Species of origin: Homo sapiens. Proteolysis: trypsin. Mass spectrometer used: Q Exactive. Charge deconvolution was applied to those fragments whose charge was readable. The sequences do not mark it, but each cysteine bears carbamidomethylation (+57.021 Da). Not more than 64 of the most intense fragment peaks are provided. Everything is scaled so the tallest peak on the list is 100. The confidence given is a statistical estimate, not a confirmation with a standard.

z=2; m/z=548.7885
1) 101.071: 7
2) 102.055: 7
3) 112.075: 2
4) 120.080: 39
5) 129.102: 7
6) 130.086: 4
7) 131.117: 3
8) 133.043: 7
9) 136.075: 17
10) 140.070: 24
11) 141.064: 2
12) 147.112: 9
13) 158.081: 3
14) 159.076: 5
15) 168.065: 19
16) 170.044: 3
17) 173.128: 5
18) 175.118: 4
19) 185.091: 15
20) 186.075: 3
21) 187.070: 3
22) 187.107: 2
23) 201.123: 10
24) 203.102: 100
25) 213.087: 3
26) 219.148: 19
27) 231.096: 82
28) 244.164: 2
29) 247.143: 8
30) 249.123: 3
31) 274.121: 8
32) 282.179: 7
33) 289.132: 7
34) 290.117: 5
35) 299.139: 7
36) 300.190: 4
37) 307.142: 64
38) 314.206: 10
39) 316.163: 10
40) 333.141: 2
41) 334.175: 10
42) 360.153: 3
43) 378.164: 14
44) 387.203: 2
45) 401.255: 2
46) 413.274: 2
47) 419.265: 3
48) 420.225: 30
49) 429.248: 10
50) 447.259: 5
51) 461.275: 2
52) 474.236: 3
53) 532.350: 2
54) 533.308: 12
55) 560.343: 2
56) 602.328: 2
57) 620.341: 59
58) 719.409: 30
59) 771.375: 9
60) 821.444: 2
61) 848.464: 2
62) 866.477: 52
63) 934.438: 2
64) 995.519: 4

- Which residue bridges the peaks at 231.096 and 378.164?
  The step is 147.068; phenylalanine (F) has residue mass 147.068 and matches it.

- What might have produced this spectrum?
  TEFVSLLCK [99%]

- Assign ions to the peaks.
  102.055: immonium E
120.080: immonium F
129.102: y1-H2O
130.086: y1-NH3
133.043: immonium C(cam)
147.112: y1
173.128: int(SL-CO)
187.107: int(VS)
201.123: int(SL)
203.102: a2
213.087: b2-H2O
219.148: int(FV-CO)
231.096: b2
247.143: int(FV)
274.121: int(LC)
282.179: int(VSL-H2O)
289.132: y2-H2O
290.117: y2-NH3
300.190: int(VSL)
307.142: y2
314.206: int(SLL)
316.163: int(FVS-H2O)
334.175: int(FVS)
360.153: b3-H2O
378.164: b3
387.203: int(LLC)
413.274: int(VSLL)
420.225: y3
447.259: int(FVSL)
474.236: int(SLLC)
533.308: y4
602.328: y5-H2O
620.341: y5
719.409: y6
848.464: y7-H2O
866.477: y7
995.519: y8

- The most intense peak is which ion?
  Identity of m/z 203.102: a2 - the first 2 residues (TE), charge 1+, minus CO.

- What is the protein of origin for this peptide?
  Unconventional myosin-If (MYO1F, O00160), residues 849 to 857.

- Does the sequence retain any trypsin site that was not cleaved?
  None.

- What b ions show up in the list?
  b2 and b3.